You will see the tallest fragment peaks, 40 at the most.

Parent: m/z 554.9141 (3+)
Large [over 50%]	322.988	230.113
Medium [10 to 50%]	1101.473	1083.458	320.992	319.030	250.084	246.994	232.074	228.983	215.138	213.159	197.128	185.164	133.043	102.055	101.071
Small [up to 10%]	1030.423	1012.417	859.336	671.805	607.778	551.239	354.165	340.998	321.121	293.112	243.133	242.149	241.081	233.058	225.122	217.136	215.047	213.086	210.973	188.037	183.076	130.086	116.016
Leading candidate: ELEEERDEALQAC(+57.02)A
Est. probability: 90%
PTMs: carbamidomethylation on C13; Monoisotopic mass: 1661.7203 Da; Mass error: +0.1 ppm; Source protein: Malate dehydrogenase (bma-mdh-1, A0A0H5S0U1); Neutral mass: 1661.720 Da; Order not shown by the fragments: E1-L2, E3-E8, C13-A14
Fragment annotation: 133.043 (immonium C(cam)), 250.084 (y2), 215.138 (a2), 101.071 (immonium Q), 1083.458 (b9-H2O), 232.074 (y2-H2O), 102.055 (a1), 1101.473 (b9), 1012.417 (b8-H2O), 225.122 (b2-H2O), 1030.423 (b8), 607.778 (b10++), 354.165 (b3-H2O), 671.805 (b11++), 243.133 (b2), 551.239 (b9++), 321.121 (y3)

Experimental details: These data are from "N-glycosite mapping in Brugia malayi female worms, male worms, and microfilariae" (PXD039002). The sample under study is from Brugia malayi. Conditions of this sample: material: whole worms; time: adult female; treatment: PNGase F deglycosylation in 18O water; extract: total tryptic peptides (no enrichment). Proteins were cut into peptides with trypsin. The instrument was Q Exactive, and the fragmentation method was HCD.